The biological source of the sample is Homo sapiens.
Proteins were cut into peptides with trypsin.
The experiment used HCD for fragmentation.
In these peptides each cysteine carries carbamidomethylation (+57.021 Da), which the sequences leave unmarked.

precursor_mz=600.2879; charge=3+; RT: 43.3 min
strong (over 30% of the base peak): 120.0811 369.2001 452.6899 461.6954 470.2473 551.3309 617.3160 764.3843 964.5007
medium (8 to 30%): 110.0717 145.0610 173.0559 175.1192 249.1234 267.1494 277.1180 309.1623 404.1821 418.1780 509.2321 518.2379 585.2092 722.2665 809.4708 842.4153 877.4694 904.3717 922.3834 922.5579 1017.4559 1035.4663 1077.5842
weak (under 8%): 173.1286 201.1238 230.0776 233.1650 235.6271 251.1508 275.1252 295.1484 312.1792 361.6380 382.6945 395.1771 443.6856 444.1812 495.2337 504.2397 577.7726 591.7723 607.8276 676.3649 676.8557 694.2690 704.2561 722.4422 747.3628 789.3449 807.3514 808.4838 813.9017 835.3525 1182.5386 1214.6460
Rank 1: N[Deamidated]GGSMHHLSLFFTGHR 99%
PTMs: deamidation on N1
Chemical formula: C79H115N25O22S
Theoretical neutral mass: 1797.8369 Da
Error: +2.7 ppm
Matched intensity: 83%
Bonds covered: 13 of 15
From protein: Regulator of G-protein signaling 3 (RGS3, P49796)
Protein positions: 989-1004
Neutral mass: 1797.842 Da
Interpreted peaks: 110.0717 = immonium H | 120.0811 = immonium F | 145.0610 = a2 | 173.0559 = b2 | 173.1286 = internal-LS-CO | 175.1192 = y1 | 201.1238 = internal-LS | 230.0776 = b3 | 235.6271 = y4++ | 249.1234 = internal-FT | 251.1508 = internal-HL | 275.1252 = internal-HH | 295.1484 = y2-NH3 | 309.1623 = y5++ | 312.1792 = y2 | 361.6380 = b7++ | 369.2001 = y3 | 382.6945 = y6++ | 418.1780 = b8++ | 452.6899 = b9-H2O++ | 461.6954 = b9++ | 470.2473 = y4 | 509.2321 = b10-H2O++ | 518.2379 = b10++ | 585.2092 = b6 | 591.7723 = b11++ | 607.8276 = y10++ | 617.3160 = y5 | 694.2690 = a7 | 704.2561 = b7-H2O | 722.2665 = b7 | 747.3628 = y6-NH3 | 764.3843 = y6 | 813.9017 = y14++ | 835.3525 = b8 | 842.4153 = y15++ | 877.4694 = y7 | 904.3717 = b9-H2O | 922.3834 = b9 | 964.5007 = y8 | 1017.4559 = b10-H2O | 1035.4663 = b10 | 1077.5842 = y9 | 1182.5386 = b11 | 1214.6460 = y10